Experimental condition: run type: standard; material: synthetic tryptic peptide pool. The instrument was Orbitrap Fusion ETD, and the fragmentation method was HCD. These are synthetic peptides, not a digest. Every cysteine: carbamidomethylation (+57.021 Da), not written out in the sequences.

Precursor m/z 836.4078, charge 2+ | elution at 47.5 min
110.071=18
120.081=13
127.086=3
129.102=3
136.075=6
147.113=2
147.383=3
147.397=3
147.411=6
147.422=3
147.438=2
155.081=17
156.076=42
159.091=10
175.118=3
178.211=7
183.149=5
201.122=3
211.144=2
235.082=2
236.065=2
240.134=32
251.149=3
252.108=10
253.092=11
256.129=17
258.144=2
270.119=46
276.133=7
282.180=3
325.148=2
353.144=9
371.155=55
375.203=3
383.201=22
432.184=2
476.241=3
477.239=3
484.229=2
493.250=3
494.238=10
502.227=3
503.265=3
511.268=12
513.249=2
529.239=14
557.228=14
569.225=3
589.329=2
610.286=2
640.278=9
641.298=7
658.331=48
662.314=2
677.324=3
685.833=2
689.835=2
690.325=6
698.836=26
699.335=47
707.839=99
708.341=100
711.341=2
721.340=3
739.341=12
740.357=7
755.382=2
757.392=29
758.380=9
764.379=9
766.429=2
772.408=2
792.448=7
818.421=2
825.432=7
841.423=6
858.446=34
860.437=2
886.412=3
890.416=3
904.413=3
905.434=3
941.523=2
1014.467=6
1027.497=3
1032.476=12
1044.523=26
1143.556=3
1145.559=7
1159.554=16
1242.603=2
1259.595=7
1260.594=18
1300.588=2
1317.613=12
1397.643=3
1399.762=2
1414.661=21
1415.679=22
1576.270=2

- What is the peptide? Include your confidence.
  GSLPGTDWTVFQINH
Confidence: 99%

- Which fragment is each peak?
  110.071 (imm H) | 120.081 (imm F) | 127.086 (PG-CO internal) | 155.081 (PG internal) | 156.076 (y1) | 159.091 (imm W) | 183.149 (LP-CO internal) | 201.122 (SL internal) | 211.144 (LP internal) | 240.134 (b3-H2O) | 252.108 (y2-H2O) | 253.092 (y2-NH3) | 256.129 (PGT internal) | 258.144 (b3) | 270.119 (y2) | 276.133 (FQ internal) | 371.155 (PGTD internal) | 375.203 (VFQ internal) | 383.201 (y3) | 476.241 (TVFQ internal) | 493.250 (y4-H2O) | 494.238 (y4-NH3) | 502.227 (DWTV internal) | 503.265 (FQIN internal) | 511.268 (y4) | 557.228 (PGTDW internal) | 610.286 (b7-H2O) | 641.298 (y5-NH3) | 658.331 (y5) | 698.836 (y12-H2O 2+) | 699.335 (y12-NH3 2+) | 707.839 (y12 2+) | 708.341 (y12 2+ isotope) | 740.357 (y6-NH3) | 755.382 (y13-H2O 2+) | 757.392 (y6) | 764.379 (y13 2+) | 841.423 (y7-NH3) | 858.446 (y7) | 1014.467 (b10) | 1027.497 (y8-NH3) | 1044.523 (y8) | 1143.556 (b11-H2O) | 1159.554 (y9) | 1242.603 (y10-H2O) | 1260.594 (y10) | 1300.588 (y11-NH3) | 1317.613 (y11) | 1397.643 (y12-NH3) | 1414.661 (y12) | 1415.679 (y12 isotope)

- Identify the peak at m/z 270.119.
  Assignment for m/z 270.119: y2, i.e. the last 2 residues (NH), charge 1+.

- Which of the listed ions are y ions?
  y1, y2, y3, y4, y5, y6, y7, y8, y9, y10, y11, y12 and y13.

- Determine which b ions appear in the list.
  b3 and b10.

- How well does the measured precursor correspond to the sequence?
  The m/z calculates to 836.4099, so the error is -2.5 ppm.